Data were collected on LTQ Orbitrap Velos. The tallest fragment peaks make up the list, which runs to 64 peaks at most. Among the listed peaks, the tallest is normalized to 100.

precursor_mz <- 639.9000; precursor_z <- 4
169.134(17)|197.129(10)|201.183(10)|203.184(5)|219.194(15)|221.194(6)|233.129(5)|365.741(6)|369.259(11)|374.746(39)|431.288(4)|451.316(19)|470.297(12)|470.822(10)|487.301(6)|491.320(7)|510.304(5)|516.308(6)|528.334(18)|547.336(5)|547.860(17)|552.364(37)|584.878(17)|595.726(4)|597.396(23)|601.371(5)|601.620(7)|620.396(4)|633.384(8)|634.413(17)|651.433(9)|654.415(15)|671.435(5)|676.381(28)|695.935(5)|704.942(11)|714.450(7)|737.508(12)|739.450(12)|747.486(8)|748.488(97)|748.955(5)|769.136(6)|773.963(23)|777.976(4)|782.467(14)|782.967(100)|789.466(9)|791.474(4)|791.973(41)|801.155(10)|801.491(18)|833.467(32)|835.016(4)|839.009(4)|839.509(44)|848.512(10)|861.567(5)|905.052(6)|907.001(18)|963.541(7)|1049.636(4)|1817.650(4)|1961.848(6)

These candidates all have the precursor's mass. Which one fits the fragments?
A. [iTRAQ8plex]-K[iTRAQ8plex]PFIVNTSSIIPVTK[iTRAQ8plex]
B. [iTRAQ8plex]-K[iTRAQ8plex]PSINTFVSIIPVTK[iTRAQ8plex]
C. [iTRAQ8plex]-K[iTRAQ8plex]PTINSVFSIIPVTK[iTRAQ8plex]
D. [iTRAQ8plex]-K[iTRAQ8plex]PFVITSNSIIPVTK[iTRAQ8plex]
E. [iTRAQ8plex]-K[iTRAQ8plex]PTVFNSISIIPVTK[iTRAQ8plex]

[iTRAQ8plex]-K[iTRAQ8plex]PFIVNTSSIIPVTK[iTRAQ8plex], choice A. Count of matched b and y ions: 17 for A, 14 for B, 13 for C, 14 for D and 12 for E.

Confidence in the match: 0.99
Peak identities:
169.134,internal PV-CO
197.129,internal PV
365.741,y_4-H2O^2
369.259,b_1^2
374.746,y_4^2
431.288,y_5^2
451.316,y_1
491.320,b_3^2
547.860,b_4^2
552.364,y_2
597.396,b_5^2
634.413,y_3-NH3
651.433,y_3
654.415,b_6^2
695.935,b_7-H2O^2
704.942,b_7^2
737.508,b_1
739.450,b_8-H2O^2
748.488,y_4
782.967,b_9-H2O^2
791.973,b_9^2
839.509,b_10-H2O^2
848.512,b_10^2
861.567,y_5
905.052,b_11^2